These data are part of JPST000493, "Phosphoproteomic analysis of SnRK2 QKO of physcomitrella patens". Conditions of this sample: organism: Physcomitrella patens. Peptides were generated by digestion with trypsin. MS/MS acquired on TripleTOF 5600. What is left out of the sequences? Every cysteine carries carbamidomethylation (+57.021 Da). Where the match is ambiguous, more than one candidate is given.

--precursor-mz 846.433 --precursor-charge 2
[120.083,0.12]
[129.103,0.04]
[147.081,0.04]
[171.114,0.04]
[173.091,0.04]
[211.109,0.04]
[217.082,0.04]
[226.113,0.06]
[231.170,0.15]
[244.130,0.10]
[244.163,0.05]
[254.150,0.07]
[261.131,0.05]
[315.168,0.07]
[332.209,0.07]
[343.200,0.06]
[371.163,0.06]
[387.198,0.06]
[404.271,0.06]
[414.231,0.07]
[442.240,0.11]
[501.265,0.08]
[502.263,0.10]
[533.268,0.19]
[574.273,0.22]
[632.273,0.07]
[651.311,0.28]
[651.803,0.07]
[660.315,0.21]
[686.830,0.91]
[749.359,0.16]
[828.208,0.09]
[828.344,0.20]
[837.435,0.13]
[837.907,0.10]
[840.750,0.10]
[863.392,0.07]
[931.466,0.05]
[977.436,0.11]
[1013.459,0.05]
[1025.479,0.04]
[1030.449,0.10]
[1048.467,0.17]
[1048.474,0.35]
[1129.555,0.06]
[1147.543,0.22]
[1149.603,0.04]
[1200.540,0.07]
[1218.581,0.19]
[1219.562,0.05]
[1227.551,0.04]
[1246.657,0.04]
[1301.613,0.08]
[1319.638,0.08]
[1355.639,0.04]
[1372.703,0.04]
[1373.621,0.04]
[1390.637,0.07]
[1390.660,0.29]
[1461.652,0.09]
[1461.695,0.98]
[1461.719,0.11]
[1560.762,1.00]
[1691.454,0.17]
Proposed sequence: TASEGGFVNNAVATAAVL [almost certain, 99%]
PTMs: none | Chemical formula: C73H118N20O26 | Monoisotopic mass: 1690.8526 Da | Matched intensity: 50% | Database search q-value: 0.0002 | Measured neutral mass: 1690.851 Da | Peptide ends: one end was not made by the enzyme | Stretches of unproven order: T1-A2, S3-G5, G6-V8
Peak identities: [(231.170, "y2"), (1246.657, "y13"), (173.091, "b2"), (749.359, "b8"), (863.392, "b9"), (977.436, "b10"), (1048.467, "b11"), (1147.543, "b12"), (1218.581, "b13"), (1319.638, "b14"), (1390.660, "b15"), (1461.695, "b16"), (1560.762, "b17"), (371.163, "b4-H2O"), (632.273, "b7-H2O"), (1030.449, "b11-H2O"), (1301.613, "b14-H2O"), (1373.621, "b15-NH3"), (837.435, "precursor-H2O++"), (837.907, "precursor-NH3++"), (171.114, "AV internal"), (217.082, "SE internal"), (244.130, "ATA internal"), (315.168, "ATAA internal"), (343.200, "AVAT internal"), (120.083, "immonium F")]